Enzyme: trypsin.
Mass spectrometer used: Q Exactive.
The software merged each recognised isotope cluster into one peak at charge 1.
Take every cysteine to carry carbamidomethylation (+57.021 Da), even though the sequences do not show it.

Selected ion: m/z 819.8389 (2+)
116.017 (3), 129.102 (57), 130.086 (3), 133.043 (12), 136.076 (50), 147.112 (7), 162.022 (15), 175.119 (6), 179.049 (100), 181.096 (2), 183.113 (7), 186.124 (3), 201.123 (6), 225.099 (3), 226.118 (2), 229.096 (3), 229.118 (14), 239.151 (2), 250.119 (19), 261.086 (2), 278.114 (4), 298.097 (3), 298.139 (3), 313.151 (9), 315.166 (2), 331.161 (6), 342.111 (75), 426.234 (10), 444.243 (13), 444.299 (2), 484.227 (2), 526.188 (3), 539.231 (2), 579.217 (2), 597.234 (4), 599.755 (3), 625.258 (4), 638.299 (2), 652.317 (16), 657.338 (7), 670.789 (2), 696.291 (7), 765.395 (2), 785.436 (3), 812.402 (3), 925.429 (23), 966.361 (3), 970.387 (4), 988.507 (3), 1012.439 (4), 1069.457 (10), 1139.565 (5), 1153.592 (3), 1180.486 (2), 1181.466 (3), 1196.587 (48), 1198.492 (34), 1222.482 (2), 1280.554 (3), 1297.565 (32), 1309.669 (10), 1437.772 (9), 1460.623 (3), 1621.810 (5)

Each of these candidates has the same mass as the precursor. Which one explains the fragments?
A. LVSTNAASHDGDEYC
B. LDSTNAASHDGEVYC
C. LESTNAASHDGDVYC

Best fit: B

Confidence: 0.99
Assigned peaks: immonium C(cam) = 133.043; immonium Y = 136.076; y1 = 179.049; a2 = 201.123; SH internal = 225.099; b2 = 229.118; b3-H2O = 298.139; y2 = 342.111; b12 2+ = 599.755; y8 = 966.361; b10 = 1012.439; b11 = 1069.457; b12-H2O = 1180.486; b12-NH3 = 1181.466; b12 = 1198.492; y11 = 1222.482; b13-NH3 = 1280.554; b13 = 1297.565; b14 = 1460.623